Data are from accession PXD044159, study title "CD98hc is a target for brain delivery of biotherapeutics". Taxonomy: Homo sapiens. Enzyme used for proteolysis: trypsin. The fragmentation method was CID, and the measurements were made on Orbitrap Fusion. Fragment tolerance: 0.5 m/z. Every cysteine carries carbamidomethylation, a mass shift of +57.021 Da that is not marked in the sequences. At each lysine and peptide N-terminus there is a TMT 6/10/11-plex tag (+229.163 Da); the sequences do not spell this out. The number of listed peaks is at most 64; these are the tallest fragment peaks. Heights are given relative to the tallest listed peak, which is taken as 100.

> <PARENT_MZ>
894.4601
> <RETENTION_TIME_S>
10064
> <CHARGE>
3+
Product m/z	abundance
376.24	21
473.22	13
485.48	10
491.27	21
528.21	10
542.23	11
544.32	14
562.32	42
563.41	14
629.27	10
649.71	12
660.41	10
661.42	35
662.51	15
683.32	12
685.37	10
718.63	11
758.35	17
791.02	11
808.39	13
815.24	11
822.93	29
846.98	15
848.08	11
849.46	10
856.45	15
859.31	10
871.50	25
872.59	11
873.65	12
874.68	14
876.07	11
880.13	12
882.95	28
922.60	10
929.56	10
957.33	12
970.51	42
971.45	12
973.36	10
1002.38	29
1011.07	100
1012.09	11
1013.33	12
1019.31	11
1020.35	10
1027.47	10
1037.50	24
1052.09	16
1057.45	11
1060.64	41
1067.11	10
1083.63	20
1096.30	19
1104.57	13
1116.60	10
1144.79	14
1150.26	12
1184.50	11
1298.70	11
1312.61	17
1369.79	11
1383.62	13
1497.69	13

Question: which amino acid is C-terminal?
K (lysine).

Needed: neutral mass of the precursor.
2680.358 Da [(m/z − 1.00728) × 3].

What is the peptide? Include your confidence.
{"EENGVLVLNDANFDNFVADK": "very likely, 90%"}

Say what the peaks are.
376.24 y1
473.22 y2-18
491.27 y2
544.32 y3-18
562.32 y3
563.41 y3 13C
661.42 y4
662.51 y4 13C
683.32 b11-18^2
685.37 y10^2
758.35 b5
791.02 y12-18^2
808.39 y5
822.93 b13^2
856.45 y13^2
871.50 b6 or b14-18^2
922.60 y6
970.51 b7
971.45 b7 13C
1011.07 b16^2
1037.50 y7
1060.64 b17^2
1083.63 b8
1096.30 b18^2
1184.50 y8
1298.70 y9
1312.61 b10
1369.79 y10
1383.62 b11
1497.69 b12

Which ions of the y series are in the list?
y1, y2, y3, y4, y5, y6, y7, y8, y9, y10 and y13.

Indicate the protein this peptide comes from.
Protein disulfide-isomerase A4 (PDIA4, P13667), residues 60 to 79.

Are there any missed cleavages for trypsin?
Missed sites: 0.